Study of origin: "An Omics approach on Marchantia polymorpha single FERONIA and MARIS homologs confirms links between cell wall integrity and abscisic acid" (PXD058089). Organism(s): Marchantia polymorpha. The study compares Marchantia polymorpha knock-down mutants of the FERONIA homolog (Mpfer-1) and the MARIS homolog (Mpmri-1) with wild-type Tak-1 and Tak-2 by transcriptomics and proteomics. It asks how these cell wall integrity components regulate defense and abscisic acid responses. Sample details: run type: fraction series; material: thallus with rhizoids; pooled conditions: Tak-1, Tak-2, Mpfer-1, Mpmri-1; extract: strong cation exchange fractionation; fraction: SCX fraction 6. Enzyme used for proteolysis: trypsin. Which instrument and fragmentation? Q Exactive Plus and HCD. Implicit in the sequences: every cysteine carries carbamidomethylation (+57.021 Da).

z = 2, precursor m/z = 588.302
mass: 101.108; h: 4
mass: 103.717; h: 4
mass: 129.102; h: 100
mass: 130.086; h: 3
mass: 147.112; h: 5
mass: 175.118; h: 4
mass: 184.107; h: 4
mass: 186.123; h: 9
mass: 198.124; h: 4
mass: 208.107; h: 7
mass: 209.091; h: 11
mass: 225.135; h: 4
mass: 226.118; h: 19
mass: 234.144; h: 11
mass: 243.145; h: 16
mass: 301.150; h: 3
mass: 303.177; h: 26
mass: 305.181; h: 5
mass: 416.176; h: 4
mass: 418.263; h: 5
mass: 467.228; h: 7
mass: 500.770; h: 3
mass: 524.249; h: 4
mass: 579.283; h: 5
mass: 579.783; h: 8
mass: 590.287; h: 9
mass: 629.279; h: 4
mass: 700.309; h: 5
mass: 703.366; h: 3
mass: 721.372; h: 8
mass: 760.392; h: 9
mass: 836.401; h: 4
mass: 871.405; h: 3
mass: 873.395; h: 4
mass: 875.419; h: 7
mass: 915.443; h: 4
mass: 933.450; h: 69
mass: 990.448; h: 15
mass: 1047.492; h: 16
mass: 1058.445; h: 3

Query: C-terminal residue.
K, that is, lysine.

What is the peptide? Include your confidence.
KNPDSSELASK (firm, 99%)

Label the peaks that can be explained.
  101.108 a1
  129.102 y1-H2O
  130.086 y1-NH3
  147.112 y1
  225.135 b2-H2O
  226.118 b2-NH3
  234.144 y2
  243.145 b2
  305.181 y3
  418.263 y4
  467.228 y9++
  524.249 y10++
  579.783 precursor-NH3++
  629.279 internal PDSSEL
  703.366 y7-H2O
  721.372 y7
  836.401 y8
  871.405 b8
  915.443 y9-H2O
  933.450 y9
  1047.492 y10
Further peaks fit a co-eluting peptide: GKDDGLTADQR, 2+, precursor 588.29. Ions: y1 175.118, b2 186.123, b3 301.150, y2 303.177, b4 416.176, y5 590.287, y7 760.392, b9 873.395, y8 875.419, y9 990.448